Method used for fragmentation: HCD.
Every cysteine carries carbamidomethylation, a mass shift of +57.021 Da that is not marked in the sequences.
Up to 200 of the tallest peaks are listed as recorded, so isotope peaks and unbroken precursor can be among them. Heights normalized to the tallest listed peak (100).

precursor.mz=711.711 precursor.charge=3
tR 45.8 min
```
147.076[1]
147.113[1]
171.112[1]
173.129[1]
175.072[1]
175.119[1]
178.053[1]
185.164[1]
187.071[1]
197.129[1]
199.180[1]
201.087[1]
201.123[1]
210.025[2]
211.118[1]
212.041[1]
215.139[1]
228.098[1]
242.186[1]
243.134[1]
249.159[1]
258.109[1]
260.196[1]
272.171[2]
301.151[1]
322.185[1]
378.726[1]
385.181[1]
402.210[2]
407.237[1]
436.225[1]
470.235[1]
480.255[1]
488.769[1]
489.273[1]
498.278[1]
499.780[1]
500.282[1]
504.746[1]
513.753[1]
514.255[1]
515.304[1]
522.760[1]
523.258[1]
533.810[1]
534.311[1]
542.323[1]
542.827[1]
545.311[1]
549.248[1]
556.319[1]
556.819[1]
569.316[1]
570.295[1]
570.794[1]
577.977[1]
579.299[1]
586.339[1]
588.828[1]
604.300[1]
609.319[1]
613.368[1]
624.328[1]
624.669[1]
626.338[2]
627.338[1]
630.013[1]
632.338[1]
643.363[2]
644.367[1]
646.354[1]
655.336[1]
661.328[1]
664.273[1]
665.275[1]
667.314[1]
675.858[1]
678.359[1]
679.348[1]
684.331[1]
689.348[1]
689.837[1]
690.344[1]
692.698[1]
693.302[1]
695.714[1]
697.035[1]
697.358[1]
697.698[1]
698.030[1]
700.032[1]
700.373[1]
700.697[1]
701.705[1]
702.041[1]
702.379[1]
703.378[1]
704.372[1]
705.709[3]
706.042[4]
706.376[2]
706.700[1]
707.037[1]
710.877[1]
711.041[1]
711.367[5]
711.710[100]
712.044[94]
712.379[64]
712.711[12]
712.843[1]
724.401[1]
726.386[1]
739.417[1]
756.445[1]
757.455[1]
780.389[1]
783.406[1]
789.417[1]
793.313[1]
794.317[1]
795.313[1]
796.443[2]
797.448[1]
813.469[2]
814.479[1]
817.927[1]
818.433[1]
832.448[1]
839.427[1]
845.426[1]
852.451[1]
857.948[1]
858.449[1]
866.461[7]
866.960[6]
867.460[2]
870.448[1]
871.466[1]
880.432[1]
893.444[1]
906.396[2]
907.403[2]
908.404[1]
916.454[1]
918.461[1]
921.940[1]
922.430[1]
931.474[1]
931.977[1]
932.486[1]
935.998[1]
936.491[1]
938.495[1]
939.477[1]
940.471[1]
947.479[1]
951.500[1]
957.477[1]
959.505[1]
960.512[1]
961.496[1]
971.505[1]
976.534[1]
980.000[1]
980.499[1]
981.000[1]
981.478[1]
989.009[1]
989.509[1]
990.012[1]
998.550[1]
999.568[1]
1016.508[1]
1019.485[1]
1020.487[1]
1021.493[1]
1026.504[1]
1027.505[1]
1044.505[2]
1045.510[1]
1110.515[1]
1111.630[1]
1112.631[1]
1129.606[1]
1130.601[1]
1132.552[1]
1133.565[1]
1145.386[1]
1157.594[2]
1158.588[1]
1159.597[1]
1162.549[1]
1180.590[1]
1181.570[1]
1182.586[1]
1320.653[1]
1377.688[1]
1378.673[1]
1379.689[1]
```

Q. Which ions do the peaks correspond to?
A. 175.119 is y1 | 272.171 is y2 | 515.304 is y4 | 586.339 is y5 | 643.363 is y6 | 322.185 is y6++ | 756.445 is y7 | 378.726 is y7++ | 813.469 is y8 | 407.237 is y8++ | 976.534 is y9 | 488.769 is y9++ | 545.311 is y10++ | 588.828 is y11++ | 632.338 is y12++ | 675.858 is y13++ | 704.372 is y14++ | 789.417 is y16++ | 817.927 is y17++ | 866.461 is y18++ | 630.013 is y19+++ | 175.072 is b2 | 402.210 is b4 | 726.386 is b8 | 783.406 is b9 | 870.448 is b10 | 957.477 is b11 | 1044.505 is b12 | 522.760 is b12++ | 1157.594 is b13 | 579.299 is b13++ | 1320.653 is b14 | 1377.688 is b15 | 689.348 is b15++ | 931.474 is b20++ | 980.000 is b21++ | 498.278 is y4-NH3 | 569.316 is y5-NH3 | 626.338 is y6-NH3 | 739.417 is y7-NH3 | 796.443 is y8-NH3 | 959.505 is y9-NH3 | 480.255 is y9-NH3++ | 857.948 is y18-NH3++ | 935.998 is y19-NH3++ | 228.098 is b3-H2O | 385.181 is b4-NH3 | 470.235 is b11-H2O++ | 1026.504 is b12-H2O | 513.753 is b12-H2O++ | 570.295 is b13-H2O++ | 147.076 is a2 | 1016.508 is a12 | 705.709 is prec-H2O+++ | 711.710 is prec+++ | 171.112 is internal GL | 173.129 is internal SL-CO | 201.123 is internal SL | 489.273 is y9++ iso1 | 514.255 is b12-H2O++ iso1 | 523.258 is b12++ iso1 | 570.794 is b13-H2O++ iso1 | 627.338 is y6-NH3 iso1 | 644.367 is y6 iso1 | 706.042 is prec-H2O+++ iso1 | 706.376 is prec-H2O+++ iso2 | 712.044 is prec+++ iso1 | 712.379 is prec+++ iso2 | 712.711 is prec+++ iso3 | 757.455 is y7 iso1 | 797.448 is y8-NH3 iso1 | 814.479 is y8 iso1 | 818.433 is y17++ iso1 | 858.449 is y18-NH3++ iso1 | 866.960 is y18++ iso1 | 867.460 is y18++ iso2 | 931.977 is b20++ iso1 | 932.486 is b20++ iso2 | 960.512 is y9-NH3 iso1 | 980.499 is b21++ iso1 | 981.000 is b21++ iso2 | 1027.505 is b12-H2O iso1 | 1045.510 is b12 iso1 | 1158.588 is b13 iso1 | 1159.597 is b13 iso2

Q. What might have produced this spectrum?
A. SSARPGGLGSSSLYGLGASRPR [99%]